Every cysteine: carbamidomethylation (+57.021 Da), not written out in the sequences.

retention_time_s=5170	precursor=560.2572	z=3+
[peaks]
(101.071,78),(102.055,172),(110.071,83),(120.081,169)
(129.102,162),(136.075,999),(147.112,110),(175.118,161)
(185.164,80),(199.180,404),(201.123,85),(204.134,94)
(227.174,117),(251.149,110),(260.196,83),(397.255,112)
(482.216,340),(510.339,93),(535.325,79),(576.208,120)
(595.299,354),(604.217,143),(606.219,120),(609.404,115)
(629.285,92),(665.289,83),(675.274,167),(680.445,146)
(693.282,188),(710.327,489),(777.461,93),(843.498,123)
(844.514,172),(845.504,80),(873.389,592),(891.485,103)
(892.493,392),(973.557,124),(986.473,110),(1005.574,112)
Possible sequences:
* SM[Oxidation]GGTSGVIYDIFCR: 90%
Mods: oxidation on M2 | Molecular formula: C71H111N19O24S2 | Error: +0.4 ppm | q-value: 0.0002 | Source protein: 3,4-dihydroxy-2-butanone kinase (AXG93_3415s1380, A0A176WEB1) | Residues: 449-463 | Organism: Marchantia polymorpha
Assigned peaks:
120.081,imm. F
136.075,imm. Y
175.118,y1
482.216,y3
576.208,b7-H2O
595.299,y4
629.285,b8-CH4SO
665.289,a8
675.274,b8-H2O
693.282,b8
710.327,y5
873.389,y6
986.473,y7

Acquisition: Origin (species): Marchantia polymorpha. Experimental condition: run type: fraction series; material: thallus with rhizoids; pooled conditions: Tak-1, Tak-2, Mpfer-1, Mpmri-1; extract: strong cation exchange fractionation; fraction: SCX fraction 8. The digest was prepared with trypsin. Mass spectrometer Q Exactive Plus, fragmentation HCD.